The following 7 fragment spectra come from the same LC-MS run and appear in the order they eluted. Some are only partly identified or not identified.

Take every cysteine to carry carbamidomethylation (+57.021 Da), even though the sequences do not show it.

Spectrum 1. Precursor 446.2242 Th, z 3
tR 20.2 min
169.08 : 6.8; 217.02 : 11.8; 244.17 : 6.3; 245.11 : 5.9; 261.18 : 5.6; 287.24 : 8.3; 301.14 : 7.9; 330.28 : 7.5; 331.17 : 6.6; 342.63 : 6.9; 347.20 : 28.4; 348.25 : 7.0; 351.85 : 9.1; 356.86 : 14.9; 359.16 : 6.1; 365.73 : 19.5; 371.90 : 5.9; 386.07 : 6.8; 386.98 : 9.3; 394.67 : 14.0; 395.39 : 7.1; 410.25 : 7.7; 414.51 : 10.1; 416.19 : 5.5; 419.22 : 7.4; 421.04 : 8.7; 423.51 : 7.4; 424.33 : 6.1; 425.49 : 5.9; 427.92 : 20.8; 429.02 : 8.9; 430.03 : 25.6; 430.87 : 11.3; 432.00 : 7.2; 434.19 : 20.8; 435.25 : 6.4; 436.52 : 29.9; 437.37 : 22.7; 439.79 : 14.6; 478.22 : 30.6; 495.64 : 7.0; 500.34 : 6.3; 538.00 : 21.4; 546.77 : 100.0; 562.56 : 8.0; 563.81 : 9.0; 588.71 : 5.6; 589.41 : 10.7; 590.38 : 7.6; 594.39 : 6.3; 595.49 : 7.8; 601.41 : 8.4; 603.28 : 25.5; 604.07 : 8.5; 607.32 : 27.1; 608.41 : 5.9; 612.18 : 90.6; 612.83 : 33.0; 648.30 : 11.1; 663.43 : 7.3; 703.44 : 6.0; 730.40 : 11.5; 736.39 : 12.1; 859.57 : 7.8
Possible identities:
* LMRVTEQ(+0.98)MAEK (0.99)
Matched peaks:
mz,ion
546.77,y9++
612.18,y10++
478.22,y4
347.20,y3
607.32,y5
603.28,y10-H2O++
365.73,b6++
356.86,b6-H2O++
736.39,y6
730.40,b6
601.41,b5
301.14,b5++
859.57,b7
419.22,y7++
500.34,b4
608.41,y5 isotope

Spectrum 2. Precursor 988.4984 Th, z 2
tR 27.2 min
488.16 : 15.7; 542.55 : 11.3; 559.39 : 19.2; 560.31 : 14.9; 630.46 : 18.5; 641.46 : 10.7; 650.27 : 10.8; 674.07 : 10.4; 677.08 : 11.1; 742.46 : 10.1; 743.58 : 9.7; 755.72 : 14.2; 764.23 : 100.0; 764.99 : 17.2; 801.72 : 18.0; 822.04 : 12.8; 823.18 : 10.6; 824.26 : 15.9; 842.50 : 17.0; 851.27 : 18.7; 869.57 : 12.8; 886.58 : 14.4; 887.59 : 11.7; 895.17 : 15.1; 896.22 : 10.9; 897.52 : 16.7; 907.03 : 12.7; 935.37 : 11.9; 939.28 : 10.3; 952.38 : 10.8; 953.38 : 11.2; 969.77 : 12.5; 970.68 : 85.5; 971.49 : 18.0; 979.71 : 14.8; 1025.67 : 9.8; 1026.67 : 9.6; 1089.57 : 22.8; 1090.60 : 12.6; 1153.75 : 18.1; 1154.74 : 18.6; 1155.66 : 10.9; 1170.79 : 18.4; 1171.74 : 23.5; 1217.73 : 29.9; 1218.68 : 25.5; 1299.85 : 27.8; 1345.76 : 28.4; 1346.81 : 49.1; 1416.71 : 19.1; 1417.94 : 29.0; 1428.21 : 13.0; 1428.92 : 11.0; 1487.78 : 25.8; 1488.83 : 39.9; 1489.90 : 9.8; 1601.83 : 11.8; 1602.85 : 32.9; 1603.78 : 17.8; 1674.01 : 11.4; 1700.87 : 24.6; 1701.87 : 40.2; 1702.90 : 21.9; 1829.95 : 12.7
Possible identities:
* VSFDVEQGARGAQ(+0.98)AANVQK (0.65)
* VSFDVEQGARGAQAANVQ(+0.98)K (0.10)
* VSFDVEQGARGAQAAN(+0.98)VQK (0.10)
The fragments leave the site open.
Matched peaks, taking the likeliest candidate:
mz,ion
764.23,y15++
1346.81,b13
1701.87,b17
1488.83,b15
1602.85,b16
1217.73,b12
1299.85,y13
1218.68,b12 isotope
1171.74,y12
1089.57,b10
1702.90,b17 isotope
559.39,y5
1154.74,y12-NH3
630.46,y6
1153.75,y12-H2O
1603.78,b16 isotope
979.71,precursor-H2O++
822.04,y16++
869.57,y9-H2O
1829.95,b18
1090.60,b10 isotope
887.59,y9
1428.92,y14
1155.66,y12-NH3 isotope
674.07,b13++
939.28,y18++
742.46,y7-NH3
1489.90,b15 isotope
1025.67,y10-H2O

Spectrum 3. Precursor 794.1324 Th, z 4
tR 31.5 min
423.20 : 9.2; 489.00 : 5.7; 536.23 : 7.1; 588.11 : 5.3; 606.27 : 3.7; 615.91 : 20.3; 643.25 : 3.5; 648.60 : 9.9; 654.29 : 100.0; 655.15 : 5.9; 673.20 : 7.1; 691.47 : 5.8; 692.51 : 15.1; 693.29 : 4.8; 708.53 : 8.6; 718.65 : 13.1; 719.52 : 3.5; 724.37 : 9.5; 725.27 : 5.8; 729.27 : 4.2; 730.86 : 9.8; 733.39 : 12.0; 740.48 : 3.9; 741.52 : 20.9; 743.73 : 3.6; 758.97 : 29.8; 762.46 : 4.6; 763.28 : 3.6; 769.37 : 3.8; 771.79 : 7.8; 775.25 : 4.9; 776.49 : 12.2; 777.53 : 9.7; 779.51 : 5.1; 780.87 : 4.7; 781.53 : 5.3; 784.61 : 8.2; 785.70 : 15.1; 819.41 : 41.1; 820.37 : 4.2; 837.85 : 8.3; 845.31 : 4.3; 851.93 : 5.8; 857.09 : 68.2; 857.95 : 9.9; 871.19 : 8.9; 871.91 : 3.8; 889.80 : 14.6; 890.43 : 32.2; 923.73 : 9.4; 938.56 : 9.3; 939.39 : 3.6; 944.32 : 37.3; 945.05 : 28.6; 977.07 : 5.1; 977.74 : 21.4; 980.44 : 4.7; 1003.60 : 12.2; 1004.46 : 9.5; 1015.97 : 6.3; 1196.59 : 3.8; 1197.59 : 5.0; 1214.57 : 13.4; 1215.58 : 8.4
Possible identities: no peptide assigned

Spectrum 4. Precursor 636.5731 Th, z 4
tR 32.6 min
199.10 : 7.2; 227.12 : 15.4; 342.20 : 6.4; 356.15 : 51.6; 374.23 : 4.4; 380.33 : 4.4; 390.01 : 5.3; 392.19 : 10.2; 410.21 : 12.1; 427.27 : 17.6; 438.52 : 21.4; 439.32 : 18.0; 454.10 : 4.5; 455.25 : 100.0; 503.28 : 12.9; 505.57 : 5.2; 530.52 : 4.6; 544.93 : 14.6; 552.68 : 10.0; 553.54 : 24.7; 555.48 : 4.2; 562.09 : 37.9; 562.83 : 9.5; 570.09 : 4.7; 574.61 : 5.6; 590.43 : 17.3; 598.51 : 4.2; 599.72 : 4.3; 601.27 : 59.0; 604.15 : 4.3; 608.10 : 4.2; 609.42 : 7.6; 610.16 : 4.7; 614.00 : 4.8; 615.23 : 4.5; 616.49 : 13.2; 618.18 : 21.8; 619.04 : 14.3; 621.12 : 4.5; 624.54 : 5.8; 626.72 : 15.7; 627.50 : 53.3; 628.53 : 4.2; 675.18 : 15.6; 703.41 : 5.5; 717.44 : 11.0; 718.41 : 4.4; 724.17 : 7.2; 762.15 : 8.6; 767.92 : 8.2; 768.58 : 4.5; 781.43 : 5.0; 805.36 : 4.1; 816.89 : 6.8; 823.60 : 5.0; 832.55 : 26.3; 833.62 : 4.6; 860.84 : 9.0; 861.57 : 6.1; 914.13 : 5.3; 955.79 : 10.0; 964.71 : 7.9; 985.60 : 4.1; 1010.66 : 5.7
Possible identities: no confident match

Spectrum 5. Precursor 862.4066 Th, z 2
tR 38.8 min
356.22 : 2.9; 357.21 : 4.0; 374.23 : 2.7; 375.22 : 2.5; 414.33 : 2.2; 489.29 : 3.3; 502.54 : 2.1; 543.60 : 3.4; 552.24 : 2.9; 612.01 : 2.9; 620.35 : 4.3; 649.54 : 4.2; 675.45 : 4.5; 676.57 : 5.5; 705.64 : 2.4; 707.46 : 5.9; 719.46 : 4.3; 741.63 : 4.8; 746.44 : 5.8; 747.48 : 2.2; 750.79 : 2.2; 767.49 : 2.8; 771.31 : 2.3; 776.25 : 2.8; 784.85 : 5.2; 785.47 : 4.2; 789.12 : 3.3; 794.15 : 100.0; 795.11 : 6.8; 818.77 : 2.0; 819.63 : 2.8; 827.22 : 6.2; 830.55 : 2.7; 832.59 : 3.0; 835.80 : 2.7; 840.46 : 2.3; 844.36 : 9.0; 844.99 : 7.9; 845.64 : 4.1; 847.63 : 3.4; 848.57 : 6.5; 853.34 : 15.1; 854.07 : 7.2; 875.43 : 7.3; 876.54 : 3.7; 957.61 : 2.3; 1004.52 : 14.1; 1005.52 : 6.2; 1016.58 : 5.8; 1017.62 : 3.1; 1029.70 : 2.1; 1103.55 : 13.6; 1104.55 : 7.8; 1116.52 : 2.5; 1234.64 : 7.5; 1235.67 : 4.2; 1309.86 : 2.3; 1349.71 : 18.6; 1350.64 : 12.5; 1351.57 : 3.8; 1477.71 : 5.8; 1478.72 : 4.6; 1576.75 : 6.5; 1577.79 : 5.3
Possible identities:
* RQENFAEEVMNQ(+0.98)VK via the M+1 peak (0.85)
* other (0.15)
Matched peaks:
mz,ion
1004.52,b8
1103.55,b9
1104.55,b9 isotope
1234.64,b10
875.43,b7
1576.75,b13
848.57,y7
1005.52,b8 isotope
1477.71,b12
746.44,b6
1577.79,b13 isotope
1478.72,b12 isotope
675.45,b5
620.35,y5
719.46,y6
1235.67,b10 isotope
357.21,y3-H2O
876.54,b7 isotope
489.29,y4
830.55,y7-H2O
414.33,b3
747.48,b6 isotope

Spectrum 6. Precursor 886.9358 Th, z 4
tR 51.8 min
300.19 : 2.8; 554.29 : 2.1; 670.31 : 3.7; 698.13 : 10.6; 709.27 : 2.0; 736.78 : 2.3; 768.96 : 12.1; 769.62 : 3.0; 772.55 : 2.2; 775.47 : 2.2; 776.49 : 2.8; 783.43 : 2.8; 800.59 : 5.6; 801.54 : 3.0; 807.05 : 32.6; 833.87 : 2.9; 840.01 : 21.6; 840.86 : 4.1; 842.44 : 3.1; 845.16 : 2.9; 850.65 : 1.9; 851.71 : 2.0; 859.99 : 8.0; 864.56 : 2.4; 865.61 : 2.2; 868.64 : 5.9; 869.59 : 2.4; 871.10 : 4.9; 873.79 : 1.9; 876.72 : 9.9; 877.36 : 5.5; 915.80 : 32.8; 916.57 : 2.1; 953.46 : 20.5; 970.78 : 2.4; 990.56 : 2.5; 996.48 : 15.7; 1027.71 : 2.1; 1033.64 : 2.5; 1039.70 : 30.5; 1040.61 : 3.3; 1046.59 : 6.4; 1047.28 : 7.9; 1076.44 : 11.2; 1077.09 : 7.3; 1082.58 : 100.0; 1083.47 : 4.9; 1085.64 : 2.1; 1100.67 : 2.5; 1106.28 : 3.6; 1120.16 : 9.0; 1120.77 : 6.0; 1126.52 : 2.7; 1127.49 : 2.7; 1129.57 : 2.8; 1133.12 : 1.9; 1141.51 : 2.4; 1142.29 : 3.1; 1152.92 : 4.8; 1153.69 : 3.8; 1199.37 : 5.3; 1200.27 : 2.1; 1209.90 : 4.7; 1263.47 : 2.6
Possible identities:
* WLEEELVQVNPDPESREEEQFSDLLTRQK via the M+1 peak (0.85)
* other (0.15)
Matched peaks:
mz,ion
1082.58,y27+++
915.80,y23+++
807.05,y20+++
840.01,b14++ or y21+++
953.46,y24+++
996.48,y25+++
768.96,y19+++
1076.44,y27-H2O+++
698.13,y17+++
1120.16,y28+++
1046.59,y17++
300.19,b2
1126.52,b9

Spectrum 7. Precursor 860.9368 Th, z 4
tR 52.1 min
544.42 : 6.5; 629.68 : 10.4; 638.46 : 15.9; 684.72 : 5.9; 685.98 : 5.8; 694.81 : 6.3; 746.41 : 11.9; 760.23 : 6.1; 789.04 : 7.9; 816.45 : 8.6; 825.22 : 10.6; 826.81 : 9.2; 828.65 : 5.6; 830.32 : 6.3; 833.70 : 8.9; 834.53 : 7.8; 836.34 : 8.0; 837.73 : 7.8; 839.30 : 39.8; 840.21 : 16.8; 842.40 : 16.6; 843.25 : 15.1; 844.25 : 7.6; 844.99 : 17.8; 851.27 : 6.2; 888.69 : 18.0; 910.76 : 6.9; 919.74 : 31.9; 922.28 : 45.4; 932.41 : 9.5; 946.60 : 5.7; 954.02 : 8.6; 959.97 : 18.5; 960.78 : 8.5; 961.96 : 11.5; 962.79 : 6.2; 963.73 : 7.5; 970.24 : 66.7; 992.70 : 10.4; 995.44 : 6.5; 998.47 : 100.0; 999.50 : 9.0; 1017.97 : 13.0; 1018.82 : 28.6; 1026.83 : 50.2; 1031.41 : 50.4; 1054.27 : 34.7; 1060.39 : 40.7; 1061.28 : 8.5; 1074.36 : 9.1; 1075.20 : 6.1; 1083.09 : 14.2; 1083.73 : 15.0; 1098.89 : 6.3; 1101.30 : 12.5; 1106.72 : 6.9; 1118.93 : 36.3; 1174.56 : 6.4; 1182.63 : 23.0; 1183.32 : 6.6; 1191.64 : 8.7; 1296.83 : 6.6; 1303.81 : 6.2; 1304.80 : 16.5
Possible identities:
* M(+15.99)NSVDLTADLQALLTCPNVRHNLSAAQLTEK via the M+1 peak (0.95)
Matched peaks:
mz,ion
998.47,y27+++
970.24,y17++
1031.41,y28+++
1026.83,y18++
922.28,y25+++
1060.39,y29+++
839.30,y15++
1118.93,y20++
919.74,y16++
1182.63,y21++
959.97,y26+++
638.46,b12++
1083.09,y19++
746.41,y20+++
826.81,y22+++
1074.36,y10 or y19-H2O++
1296.83,y23++

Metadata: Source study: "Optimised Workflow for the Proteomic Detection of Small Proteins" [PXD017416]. Organism: Bacillus subtilis subsp. subtilis str. 168. Sample conditions: strain: 168 trp+; material: cells (intracellular proteins); extract: Lys-C digest; method: LTQ Orbitrap Elite, CID. The peptide ions were fragmented by CID. Fragment m/z values are accurate only to about 0.5.